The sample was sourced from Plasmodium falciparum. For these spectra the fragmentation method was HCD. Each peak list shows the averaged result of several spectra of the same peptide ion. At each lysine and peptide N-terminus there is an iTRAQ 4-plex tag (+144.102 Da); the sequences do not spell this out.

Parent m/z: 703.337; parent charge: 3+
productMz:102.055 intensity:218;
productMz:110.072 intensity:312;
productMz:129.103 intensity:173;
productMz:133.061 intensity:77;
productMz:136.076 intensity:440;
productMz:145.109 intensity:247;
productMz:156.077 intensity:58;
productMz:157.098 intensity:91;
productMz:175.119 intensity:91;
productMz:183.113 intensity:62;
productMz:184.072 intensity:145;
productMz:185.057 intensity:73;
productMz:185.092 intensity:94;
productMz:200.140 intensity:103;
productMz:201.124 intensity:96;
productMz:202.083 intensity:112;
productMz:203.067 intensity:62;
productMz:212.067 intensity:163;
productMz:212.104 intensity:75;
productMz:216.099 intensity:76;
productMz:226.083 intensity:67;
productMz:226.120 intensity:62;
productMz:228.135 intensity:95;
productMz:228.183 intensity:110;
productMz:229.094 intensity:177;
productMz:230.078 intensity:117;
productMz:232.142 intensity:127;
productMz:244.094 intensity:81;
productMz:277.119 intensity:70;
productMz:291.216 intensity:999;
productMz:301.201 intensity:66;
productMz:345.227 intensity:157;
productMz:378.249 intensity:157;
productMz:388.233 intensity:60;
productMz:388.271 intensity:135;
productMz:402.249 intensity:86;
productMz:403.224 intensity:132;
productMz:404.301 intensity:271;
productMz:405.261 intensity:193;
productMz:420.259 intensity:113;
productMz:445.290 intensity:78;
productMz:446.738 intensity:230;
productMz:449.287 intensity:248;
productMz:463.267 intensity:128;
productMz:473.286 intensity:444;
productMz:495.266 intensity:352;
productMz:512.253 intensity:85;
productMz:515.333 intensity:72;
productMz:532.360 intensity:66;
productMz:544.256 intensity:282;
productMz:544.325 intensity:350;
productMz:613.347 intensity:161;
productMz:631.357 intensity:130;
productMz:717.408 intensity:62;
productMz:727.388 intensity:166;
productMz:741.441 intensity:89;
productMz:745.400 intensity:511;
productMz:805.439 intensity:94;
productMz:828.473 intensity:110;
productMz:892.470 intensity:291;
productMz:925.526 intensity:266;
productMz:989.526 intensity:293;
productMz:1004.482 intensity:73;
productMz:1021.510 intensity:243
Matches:
1. SIQASNFEPSGS(ph)M(ox)QLK | 75%
2. SIQASNFEPS(ph)GSM(ox)QLK | 25%
Labelled peaks (top candidate):
- 291.216: y1
- 404.301: y2
- 532.360: y3
- 544.256: y8++
- 232.142: b1
- 345.227: b2
- 473.286: b3
- 544.325: b4
- 631.357: b5
- 745.400: b6
- 892.470: b7
- 1021.510: b8
- 515.333: y3-NH3
- 805.439: y6-H3PO4
- 403.224: y6-H3PO4++
- 446.738: y7-H3PO4++
- 989.526: y8-H3PO4
- 495.266: y8-H3PO4++
- 512.253: y8-CH4SO++
- 613.347: b5-H2O
- 727.388: b6-H2O
- 1004.482: b8-NH3
- 445.290: a3
- 717.408: a6
- 157.098: internal PS-CO
- 184.072: internal SN-H2O
- 185.092: internal PS
- 202.083: internal SN
- 277.119: internal FE
- 102.055: immonium E
- 145.109: whole tag